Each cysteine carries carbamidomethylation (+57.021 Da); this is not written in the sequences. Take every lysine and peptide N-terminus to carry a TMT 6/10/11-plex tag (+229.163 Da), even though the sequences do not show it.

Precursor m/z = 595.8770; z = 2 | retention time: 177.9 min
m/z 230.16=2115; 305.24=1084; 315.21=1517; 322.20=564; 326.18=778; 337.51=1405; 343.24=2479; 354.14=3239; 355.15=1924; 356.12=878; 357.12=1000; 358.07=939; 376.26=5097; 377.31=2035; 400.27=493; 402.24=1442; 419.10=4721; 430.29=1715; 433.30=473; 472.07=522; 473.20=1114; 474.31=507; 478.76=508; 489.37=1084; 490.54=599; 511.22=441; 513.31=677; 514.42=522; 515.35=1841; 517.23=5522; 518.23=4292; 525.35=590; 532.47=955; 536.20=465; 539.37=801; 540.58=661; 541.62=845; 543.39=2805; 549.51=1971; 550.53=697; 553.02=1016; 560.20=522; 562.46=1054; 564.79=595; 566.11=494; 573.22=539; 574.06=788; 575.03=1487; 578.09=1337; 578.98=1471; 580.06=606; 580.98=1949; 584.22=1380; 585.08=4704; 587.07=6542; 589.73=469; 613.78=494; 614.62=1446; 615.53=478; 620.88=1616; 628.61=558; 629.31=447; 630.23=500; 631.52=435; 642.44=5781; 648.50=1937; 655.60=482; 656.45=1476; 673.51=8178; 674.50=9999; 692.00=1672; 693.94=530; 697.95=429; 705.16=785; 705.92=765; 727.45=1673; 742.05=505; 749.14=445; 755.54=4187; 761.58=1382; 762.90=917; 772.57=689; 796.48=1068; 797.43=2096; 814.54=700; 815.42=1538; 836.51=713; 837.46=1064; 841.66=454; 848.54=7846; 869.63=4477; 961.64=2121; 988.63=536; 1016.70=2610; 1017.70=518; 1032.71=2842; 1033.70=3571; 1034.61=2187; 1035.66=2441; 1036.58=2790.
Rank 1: LSLVLNFR
How sure: firm
Alternatives: none
Modified residues: only the fixed ones
Calculated monoisotopic mass: 1189.7386 Da
Precursor error: +0.7 ppm
Explained intensity: 28%
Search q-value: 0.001
Species: Homo sapiens
Observed mass: 1189.739 Da
Fragment ions: 848.54 (y7), 587.07 (parent-18^2), 642.44 (b4), 869.63 (b6), 755.54 (b5), 543.39 (b3), 1016.70 (b7), 343.24 (b1), 648.50 (y5), 515.35 (a3), 430.29 (b2), 315.21 (a1), 402.24 (a2), 761.58 (y6), 525.35 (b3-18), 322.20 (y2), 988.63 (a7), 1017.70 (b7+i)

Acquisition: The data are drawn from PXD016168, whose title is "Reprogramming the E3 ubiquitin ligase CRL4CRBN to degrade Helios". The sample under study is from Homo sapiens. Experimental condition: run type: fraction series; strain: Jurkat; material: cells; health: T-cell acute lymphoblastic leukemia cell line; time: 4 hours; tmt channels: vehicle (DMSO) x3, ALV1 1 µM, ALV2 1 µM; fraction: 10. Proteins were subjected to digestion with trypsin. The mass spectrometer used was Orbitrap Fusion Lumos, with CID as the fragmentation method. Fragment m/z values are accurate only to about 0.5.